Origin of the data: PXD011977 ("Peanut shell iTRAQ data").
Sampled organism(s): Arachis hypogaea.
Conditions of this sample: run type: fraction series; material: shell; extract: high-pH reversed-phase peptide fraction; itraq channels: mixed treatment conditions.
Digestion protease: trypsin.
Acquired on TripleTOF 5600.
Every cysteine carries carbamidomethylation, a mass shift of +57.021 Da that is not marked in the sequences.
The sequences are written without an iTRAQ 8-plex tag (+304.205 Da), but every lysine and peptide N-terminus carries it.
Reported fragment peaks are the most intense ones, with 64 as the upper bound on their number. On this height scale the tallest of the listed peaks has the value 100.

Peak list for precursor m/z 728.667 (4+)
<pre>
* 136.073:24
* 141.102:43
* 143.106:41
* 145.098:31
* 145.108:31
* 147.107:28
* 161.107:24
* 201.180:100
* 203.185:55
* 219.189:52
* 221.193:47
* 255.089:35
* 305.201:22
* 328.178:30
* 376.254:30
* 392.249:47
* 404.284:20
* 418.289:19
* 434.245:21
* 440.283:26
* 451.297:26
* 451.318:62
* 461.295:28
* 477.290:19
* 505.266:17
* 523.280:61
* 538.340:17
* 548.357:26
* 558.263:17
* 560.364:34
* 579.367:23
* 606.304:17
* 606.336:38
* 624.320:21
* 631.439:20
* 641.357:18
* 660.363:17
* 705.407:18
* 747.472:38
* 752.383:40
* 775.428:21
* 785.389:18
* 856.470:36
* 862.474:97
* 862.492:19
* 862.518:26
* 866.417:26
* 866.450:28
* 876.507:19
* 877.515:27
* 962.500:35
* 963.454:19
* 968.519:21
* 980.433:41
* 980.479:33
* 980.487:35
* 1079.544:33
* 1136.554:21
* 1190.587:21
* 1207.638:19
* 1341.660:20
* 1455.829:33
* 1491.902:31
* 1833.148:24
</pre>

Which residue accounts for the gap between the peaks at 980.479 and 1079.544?
The two peaks differ by 99.065; this matches valine (V), residue mass 99.068.

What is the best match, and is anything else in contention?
{"SMTQNNVGALVVVKPGEQK": 0.99}

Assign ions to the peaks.
451.318 y1 | 579.367 y2 | 862.492 y5 | 1833.148 y12 | 392.249 b1 | 523.280 b2 | 752.383 b4 | 866.450 b5 | 980.479 b6 | 1079.544 b7 | 1136.554 b8 | 505.266 b2-H2O | 963.454 b6-NH3 | 1190.587 b9-NH3 | 631.439 int VVK